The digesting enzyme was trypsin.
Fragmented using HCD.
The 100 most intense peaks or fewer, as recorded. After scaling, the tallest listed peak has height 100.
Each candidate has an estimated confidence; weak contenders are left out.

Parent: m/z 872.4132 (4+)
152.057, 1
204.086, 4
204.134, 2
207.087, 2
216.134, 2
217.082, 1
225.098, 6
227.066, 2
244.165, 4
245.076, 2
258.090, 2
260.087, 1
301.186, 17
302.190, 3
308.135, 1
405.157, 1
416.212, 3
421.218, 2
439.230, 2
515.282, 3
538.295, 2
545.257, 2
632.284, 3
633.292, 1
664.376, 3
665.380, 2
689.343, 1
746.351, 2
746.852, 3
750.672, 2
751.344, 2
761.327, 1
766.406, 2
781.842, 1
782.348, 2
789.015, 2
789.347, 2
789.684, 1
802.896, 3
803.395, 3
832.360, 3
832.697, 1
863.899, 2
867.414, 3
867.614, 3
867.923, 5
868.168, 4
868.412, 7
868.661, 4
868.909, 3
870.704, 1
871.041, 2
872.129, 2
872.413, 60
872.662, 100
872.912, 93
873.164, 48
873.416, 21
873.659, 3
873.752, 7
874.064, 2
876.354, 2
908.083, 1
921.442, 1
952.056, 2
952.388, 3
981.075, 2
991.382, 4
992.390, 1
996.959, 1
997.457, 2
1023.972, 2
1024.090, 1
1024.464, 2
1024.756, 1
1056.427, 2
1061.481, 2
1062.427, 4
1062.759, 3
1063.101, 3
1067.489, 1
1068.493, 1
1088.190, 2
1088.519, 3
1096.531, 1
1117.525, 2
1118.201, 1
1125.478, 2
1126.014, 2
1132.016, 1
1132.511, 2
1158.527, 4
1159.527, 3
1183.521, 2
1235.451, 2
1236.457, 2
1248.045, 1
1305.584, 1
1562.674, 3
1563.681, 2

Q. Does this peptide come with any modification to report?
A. Yes. On the peptide: carbamidomethylation on C20.

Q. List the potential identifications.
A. HSTIVLDTNDKESPTASKPC[Carbamidomethyl]FPENESSPSSPK
Reliability: very high, 99%

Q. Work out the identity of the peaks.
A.
b2-H2O	207.087
b2	225.098
y2	244.165
b3-H2O	308.135
int(PC[Carbamidomethyl]F)	405.157
b4-H2O	421.218
b4	439.230
y5	515.282
b5	538.295
y7	689.343
b7	766.406
y14 2+	781.842
y14 2+ isotope	782.348
p-NH3 4+	868.168
p-NH3 4+ isotope	868.412
p-NH3 4+ 2nd isotope	868.661
p-NH3 4+ 3rd isotope	868.909
p 4+	872.413
p 4+ isotope	872.662
p 4+ 2nd isotope	872.912
p 4+ 3rd isotope	873.164
y24 3+	874.064
y19 2+	1023.972
y19 2+ isotope	1024.464
y10	1061.481
y20 2+	1067.489
y30 3+	1088.190
y30 3+ isotope	1088.519
b10	1096.531
y21 2+	1132.016
y21 2+ isotope	1132.511
y11	1158.527
y11 isotope	1159.527
y12	1305.584
y14	1562.674
y14 isotope	1563.681
Likely also present: LKDLGHPVEEEDELESGDQEDEDDESEDPGK, 4+, precursor 871.87. Ions: y2 204.134, y3 301.186, y4 416.212, y5 545.257, y6 632.284, b6 664.376, y7 761.327, y8 876.354, y9 991.382, y11 1235.451